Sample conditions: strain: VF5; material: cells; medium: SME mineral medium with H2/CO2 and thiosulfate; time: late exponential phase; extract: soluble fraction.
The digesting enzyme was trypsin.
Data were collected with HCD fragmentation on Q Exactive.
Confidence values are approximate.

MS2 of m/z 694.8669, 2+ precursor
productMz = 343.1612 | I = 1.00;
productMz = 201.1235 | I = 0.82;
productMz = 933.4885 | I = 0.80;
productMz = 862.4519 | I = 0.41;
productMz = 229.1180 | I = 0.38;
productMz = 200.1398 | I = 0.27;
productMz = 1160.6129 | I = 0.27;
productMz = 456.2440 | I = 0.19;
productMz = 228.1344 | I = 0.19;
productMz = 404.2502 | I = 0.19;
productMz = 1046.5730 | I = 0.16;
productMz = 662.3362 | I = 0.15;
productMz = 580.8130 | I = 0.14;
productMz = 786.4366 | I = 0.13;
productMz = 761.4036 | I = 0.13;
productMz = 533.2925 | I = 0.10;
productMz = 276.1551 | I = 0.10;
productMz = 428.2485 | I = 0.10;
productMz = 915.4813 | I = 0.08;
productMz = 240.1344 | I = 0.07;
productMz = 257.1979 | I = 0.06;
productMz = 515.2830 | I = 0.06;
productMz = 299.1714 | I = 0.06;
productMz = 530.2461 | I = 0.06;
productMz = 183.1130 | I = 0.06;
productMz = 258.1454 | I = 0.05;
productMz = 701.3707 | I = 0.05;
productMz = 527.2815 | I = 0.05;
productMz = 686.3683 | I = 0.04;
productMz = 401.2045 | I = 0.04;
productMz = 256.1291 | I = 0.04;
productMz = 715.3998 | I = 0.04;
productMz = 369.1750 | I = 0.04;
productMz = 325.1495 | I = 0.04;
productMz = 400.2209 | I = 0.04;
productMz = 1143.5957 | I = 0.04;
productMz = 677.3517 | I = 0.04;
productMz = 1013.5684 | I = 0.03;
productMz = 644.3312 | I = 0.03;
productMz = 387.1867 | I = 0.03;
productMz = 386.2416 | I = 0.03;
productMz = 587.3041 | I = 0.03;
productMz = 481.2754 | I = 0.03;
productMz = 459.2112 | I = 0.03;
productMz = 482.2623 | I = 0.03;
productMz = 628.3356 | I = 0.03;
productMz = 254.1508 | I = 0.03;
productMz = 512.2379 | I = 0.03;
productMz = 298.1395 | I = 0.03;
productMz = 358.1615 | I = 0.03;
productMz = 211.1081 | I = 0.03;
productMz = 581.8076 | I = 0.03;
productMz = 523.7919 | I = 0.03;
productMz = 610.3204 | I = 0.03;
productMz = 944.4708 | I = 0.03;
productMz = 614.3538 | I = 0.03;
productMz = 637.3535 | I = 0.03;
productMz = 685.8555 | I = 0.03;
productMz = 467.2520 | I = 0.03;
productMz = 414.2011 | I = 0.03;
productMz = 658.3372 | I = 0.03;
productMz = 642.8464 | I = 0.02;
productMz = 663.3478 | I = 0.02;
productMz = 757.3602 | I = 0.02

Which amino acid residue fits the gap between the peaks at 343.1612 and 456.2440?
With a residue mass of 113.0841, leucine or isoleucine (L/I) matches the gap of 113.0828.

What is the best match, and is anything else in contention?
- DINIATVEEKKE | almost certain, 99%

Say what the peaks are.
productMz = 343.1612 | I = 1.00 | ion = b3;
productMz = 201.1235 | I = 0.82 | ion = a2;
productMz = 933.4885 | I = 0.80 | ion = y8;
productMz = 862.4519 | I = 0.41 | ion = y7;
productMz = 229.1180 | I = 0.38 | ion = b2;
productMz = 200.1398 | I = 0.27 | ion = int(IN-CO);
productMz = 1160.6129 | I = 0.27 | ion = y10;
productMz = 456.2440 | I = 0.19 | ion = b4;
productMz = 228.1344 | I = 0.19 | ion = int(IN);
productMz = 404.2502 | I = 0.19 | ion = y3;
productMz = 1046.5730 | I = 0.16 | ion = y9;
productMz = 662.3362 | I = 0.15 | ion = y5;
productMz = 580.8130 | I = 0.14 | ion = y10(2+);
productMz = 786.4366 | I = 0.13 | ion = unknown;
productMz = 761.4036 | I = 0.13 | ion = y6;
productMz = 533.2925 | I = 0.10 | ion = y4;
productMz = 276.1551 | I = 0.10 | ion = y2;
productMz = 428.2485 | I = 0.10 | ion = a4;
productMz = 915.4813 | I = 0.08 | ion = y8-H2O;
productMz = 240.1344 | I = 0.07 | ion = unknown;
productMz = 257.1979 | I = 0.06 | ion = int(KK);
productMz = 515.2830 | I = 0.06 | ion = y4-H2O;
productMz = 299.1714 | I = 0.06 | ion = int(NIA);
productMz = 530.2461 | I = 0.06 | ion = unknown;
productMz = 183.1130 | I = 0.06 | ion = unknown;
productMz = 258.1454 | I = 0.05 | ion = y2-H2O;
productMz = 701.3707 | I = 0.05 | ion = unknown;
productMz = 527.2815 | I = 0.05 | ion = b5;
productMz = 686.3683 | I = 0.04 | ion = unknown;
productMz = 401.2045 | I = 0.04 | ion = int(ATVE);
productMz = 256.1291 | I = 0.04 | ion = unknown;
productMz = 715.3998 | I = 0.04 | ion = unknown;
productMz = 369.1750 | I = 0.04 | ion = int(EEK-H2O);
productMz = 325.1495 | I = 0.04 | ion = b3-H2O;
productMz = 400.2209 | I = 0.04 | ion = int(NIAT);
productMz = 1143.5957 | I = 0.04 | ion = y10-NH3;
productMz = 677.3517 | I = 0.04 | ion = unknown;
productMz = 1013.5684 | I = 0.03 | ion = unknown;
productMz = 644.3312 | I = 0.03 | ion = y5-H2O;
productMz = 387.1867 | I = 0.03 | ion = int(EEK);
productMz = 386.2416 | I = 0.03 | ion = y3-H2O;
productMz = 587.3041 | I = 0.03 | ion = unknown;
productMz = 481.2754 | I = 0.03 | ion = unknown;
productMz = 459.2112 | I = 0.03 | ion = int(TVEE);
productMz = 482.2623 | I = 0.03 | ion = unknown;
productMz = 628.3356 | I = 0.03 | ion = b6;
productMz = 254.1508 | I = 0.03 | ion = unknown;
productMz = 512.2379 | I = 0.03 | ion = unknown;
productMz = 298.1395 | I = 0.03 | ion = unknown;
productMz = 358.1615 | I = 0.03 | ion = int(VEE);
productMz = 211.1081 | I = 0.03 | ion = b2-H2O;
productMz = 581.8076 | I = 0.03 | ion = unknown;
productMz = 523.7919 | I = 0.03 | ion = y9(2+);
productMz = 610.3204 | I = 0.03 | ion = b6-H2O;
productMz = 944.4708 | I = 0.03 | ion = unknown;
productMz = 614.3538 | I = 0.03 | ion = unknown;
productMz = 637.3535 | I = 0.03 | ion = y11(2+);
productMz = 685.8555 | I = 0.03 | ion = precursor-H2O(2+);
productMz = 467.2520 | I = 0.03 | ion = y8(2+);
productMz = 414.2011 | I = 0.03 | ion = unknown;
productMz = 658.3372 | I = 0.03 | ion = unknown;
productMz = 642.8464 | I = 0.02 | ion = unknown;
productMz = 663.3478 | I = 0.02 | ion = unknown;
productMz = 757.3602 | I = 0.02 | ion = unknown

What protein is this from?
Thiamine-binding protein domain-containing protein (aq_2067, O67847), residues 146 to 157.

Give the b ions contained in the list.
b2, b3, b4, b5 and b6.

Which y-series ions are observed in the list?
y2, y3, y4, y5, y6, y7, y8, y9, y10 and y11.

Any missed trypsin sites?
2 found, after K10 and K11.